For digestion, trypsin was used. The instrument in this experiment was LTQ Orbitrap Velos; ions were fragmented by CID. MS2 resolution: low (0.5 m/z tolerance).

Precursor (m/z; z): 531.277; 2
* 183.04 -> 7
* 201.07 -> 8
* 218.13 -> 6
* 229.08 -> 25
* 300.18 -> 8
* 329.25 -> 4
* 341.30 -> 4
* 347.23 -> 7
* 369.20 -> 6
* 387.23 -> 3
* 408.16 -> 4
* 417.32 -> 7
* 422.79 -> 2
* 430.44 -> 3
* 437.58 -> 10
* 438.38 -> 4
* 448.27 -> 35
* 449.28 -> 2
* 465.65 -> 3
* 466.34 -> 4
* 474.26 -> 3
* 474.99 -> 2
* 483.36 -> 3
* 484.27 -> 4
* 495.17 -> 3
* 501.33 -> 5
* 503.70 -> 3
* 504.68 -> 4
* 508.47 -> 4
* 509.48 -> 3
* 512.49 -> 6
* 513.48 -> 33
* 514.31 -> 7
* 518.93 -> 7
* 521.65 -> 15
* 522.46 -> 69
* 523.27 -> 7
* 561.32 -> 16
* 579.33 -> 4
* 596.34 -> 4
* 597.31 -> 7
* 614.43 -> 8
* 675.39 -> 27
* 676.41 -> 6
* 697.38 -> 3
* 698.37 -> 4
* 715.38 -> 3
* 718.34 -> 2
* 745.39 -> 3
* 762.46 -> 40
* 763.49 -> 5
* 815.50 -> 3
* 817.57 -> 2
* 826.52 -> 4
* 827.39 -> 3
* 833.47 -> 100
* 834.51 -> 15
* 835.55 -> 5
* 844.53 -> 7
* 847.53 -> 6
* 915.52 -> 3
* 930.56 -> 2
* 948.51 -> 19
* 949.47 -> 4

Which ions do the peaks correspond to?
218.13 y2
347.23 y3
448.27 y4
561.32 y5
675.39 y6
762.46 y7
833.47 y8
948.51 y9
229.08 b2
300.18 b3
387.23 b4
501.33 b5
614.43 b6
715.38 b7
844.53 b8
915.52 b9
745.39 y7-NH3
815.50 y8-H2O
930.56 y9-H2O
369.20 b4-H2O
484.27 b5-NH3
596.34 b6-H2O
597.31 b6-NH3
697.38 b7-H2O
698.37 b7-NH3
826.52 b8-H2O
522.46 parent-H2O++
449.28 y4 M+1
676.41 y6 M+1
763.49 y7 M+1
834.51 y8 M+1
949.47 y9 M+1

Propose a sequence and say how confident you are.
LDASNLTEAK (0.99)

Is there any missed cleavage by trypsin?
It has none.

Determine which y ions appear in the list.
y2, y3, y4, y5, y6, y7, y8 and y9.

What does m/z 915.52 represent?
m/z 915.52 is assigned as b9, that is, the first 9 residues (LDASNLTEA), charge 1+.

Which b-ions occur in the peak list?
b2, b3, b4, b5, b6, b7, b8 and b9.